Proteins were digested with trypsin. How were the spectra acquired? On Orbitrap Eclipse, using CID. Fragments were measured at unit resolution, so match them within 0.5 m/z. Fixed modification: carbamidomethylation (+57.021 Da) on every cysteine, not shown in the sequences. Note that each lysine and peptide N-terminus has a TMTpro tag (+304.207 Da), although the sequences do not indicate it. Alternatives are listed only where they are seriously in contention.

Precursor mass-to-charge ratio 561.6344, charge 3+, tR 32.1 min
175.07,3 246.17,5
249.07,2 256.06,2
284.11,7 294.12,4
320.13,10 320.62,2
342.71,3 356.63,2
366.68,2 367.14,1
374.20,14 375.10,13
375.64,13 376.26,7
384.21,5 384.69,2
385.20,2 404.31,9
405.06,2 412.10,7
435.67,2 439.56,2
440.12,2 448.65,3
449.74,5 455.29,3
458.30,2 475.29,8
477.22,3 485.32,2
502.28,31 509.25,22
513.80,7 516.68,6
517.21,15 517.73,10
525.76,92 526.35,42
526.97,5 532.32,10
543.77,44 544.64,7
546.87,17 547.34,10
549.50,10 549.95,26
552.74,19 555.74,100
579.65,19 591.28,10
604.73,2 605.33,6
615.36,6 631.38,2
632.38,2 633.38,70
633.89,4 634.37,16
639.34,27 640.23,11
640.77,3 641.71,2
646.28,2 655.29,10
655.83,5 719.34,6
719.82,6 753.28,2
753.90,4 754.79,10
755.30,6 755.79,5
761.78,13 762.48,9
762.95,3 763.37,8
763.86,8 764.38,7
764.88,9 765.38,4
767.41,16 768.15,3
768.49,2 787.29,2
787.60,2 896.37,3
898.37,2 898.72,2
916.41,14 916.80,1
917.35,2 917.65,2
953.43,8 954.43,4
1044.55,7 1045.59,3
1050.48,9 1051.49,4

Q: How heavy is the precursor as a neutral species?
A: That works out to 1681.881 Da: (m/z − 1.00728) × 3.

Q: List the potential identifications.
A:
#1 VAGTPGEQHQQAR - 99%

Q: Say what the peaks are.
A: 175.07 is y_1, 246.17 is y_2, 374.20 is y_3, 502.28 is y_4, 639.34 is y_5, 320.13 is y_5^2, 767.41 is y_6, 384.21 is y_6^2, 896.37 is y_7, 953.43 is y_8, 477.22 is y_8^2, 1050.48 is y_9, 525.76 is y_9^2, 404.31 is b_1, 475.29 is b_2, 532.32 is b_3, 633.38 is b_4, 787.60 is b_6, 916.41 is b_7, 1044.55 is b_8, 591.28 is b_9^2, 655.29 is b_10^2, 719.34 is b_11^2, 754.79 is b_12^2, 615.36 is b_4-H2O, 555.74 is precursor-H2O^3, 954.43 is y_8 M+1, 1045.59 is b_8 M+1, 1051.49 is y_9 M+1

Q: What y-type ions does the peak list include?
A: y1, y2, y3, y4, y5, y6, y7, y8 and y9.

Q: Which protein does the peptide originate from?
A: histidine kinase (KY5_1134c, A0A291Q3G5), residues 720 to 732.

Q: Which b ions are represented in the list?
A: b1, b2, b3, b4, b6, b7, b8, b9, b10, b11 and b12.